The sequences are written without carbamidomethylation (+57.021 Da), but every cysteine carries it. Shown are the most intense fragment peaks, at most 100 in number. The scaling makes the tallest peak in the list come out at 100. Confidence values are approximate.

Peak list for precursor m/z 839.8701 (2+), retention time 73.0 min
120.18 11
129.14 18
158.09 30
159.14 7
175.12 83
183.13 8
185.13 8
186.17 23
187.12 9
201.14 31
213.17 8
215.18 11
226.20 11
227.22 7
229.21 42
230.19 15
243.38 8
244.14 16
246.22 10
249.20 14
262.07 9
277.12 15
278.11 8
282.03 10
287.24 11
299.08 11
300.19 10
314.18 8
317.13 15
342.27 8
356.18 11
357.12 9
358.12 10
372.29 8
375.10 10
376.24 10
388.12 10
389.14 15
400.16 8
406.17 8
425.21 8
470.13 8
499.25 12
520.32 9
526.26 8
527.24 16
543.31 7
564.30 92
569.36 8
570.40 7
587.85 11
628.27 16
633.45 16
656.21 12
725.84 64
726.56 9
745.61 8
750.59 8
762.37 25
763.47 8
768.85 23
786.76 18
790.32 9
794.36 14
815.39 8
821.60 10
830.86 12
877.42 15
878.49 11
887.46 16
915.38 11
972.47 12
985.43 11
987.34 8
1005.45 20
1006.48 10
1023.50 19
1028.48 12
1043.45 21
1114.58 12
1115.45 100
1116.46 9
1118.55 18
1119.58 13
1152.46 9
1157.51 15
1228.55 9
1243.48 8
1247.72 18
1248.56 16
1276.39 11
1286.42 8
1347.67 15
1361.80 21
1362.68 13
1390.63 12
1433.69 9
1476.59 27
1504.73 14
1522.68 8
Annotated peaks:
ion	m/z
y1 +R	175.12
y4 +LFE	564.30
y8	1023.50
y9 +E	1152.46
y11++ +FE(na)	725.84
y12++ +E	790.32
b2 +VE	229.21
b3 +F	376.24
b4 +E(na)	527.24
b5 +E	656.21
b9	1115.45
b10 +L	1228.55
b12 +FE	1504.73
y1-NH3	158.09
y8-H2O	1005.45
y10-NH3	1286.42
b3-H2O	358.12
a2	201.14
a4	499.25
a5	628.27
a12	1476.59
precursor-H2O++	830.86
imm(F)	120.18
b9 13C	1116.46
Best hit: VEFEELCADLFER with a sodium ion in place of a proton (+21.982 Da); the site is not settled
Probability: 0.90
Protein match: Hypoxia up-regulated protein 1 (HYOU1, Q9Y4L1); Observed mass: 1677.726 Da

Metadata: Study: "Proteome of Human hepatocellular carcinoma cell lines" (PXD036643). Organism(s): Homo sapiens. Proteomic profiling of nine commonly used hepatocellular carcinoma cell lines, with each cell line's digest fractionated by high-pH reversed-phase chromatography into six fractions and analysed by data-dependent LC-MS/MS. The aim is a proteome overview of the cell lines and a spectral library for DIA quantification. The runs here are the six fractions of one replicate of the HCCLM3 cell line. Recorded for this sample: run type: fraction series; strain: HCCLM3; material: cultured cells; health: hepatocellular carcinoma; medium: DMEM with 10% fetal bovine serum; extract: whole-cell lysate tryptic peptides, high-pH reversed-phase fractionated; fraction: 3. Proteolytic enzyme: trypsin. Mass spectrometer Q Exactive HF, fragmentation HCD. Fragment m/z values are accurate only to about 0.5.